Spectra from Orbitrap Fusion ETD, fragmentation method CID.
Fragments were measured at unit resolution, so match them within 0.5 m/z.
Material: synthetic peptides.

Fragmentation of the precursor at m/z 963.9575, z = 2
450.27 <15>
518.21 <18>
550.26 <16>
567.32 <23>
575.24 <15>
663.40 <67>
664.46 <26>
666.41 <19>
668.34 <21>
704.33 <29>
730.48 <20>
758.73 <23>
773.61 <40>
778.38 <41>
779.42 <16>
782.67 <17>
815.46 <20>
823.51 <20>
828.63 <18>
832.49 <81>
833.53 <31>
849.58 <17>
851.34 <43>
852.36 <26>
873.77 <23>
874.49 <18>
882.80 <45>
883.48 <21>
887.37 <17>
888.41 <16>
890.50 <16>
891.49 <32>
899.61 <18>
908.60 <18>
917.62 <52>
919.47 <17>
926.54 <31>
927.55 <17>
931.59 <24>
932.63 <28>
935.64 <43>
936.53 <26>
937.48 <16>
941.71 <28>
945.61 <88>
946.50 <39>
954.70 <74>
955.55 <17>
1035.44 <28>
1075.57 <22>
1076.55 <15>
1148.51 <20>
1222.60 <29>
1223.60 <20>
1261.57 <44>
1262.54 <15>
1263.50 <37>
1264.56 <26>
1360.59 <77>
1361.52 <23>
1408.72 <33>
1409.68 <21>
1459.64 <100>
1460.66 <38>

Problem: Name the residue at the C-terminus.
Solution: That is glycine (G).

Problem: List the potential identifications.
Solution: SSTGRPDWTC(cam)IVVGFTSG
Match confidence: almost certain
Alternative assignments: nothing close

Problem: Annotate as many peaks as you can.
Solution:
567.32 → y6
666.41 → y7
730.48 → b13²⁺
832.49 → b15²⁺
887.37 → b8
926.54 → b17²⁺
954.70 → p-H2O²⁺
1148.51 → b10
1261.57 → b11
1262.54 → b11 isotope
1360.59 → b12
1361.52 → b12 isotope
1459.64 → b13
1460.66 → b13 isotope

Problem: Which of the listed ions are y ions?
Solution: y6 and y7.

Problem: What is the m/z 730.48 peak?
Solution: That's b13²⁺ at m/z 730.48, in other words the first 13 residues (SSTGRPDWTCIVV), charge 2+.

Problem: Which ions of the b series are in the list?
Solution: b8, b10, b11, b12, b13, b15 and b17.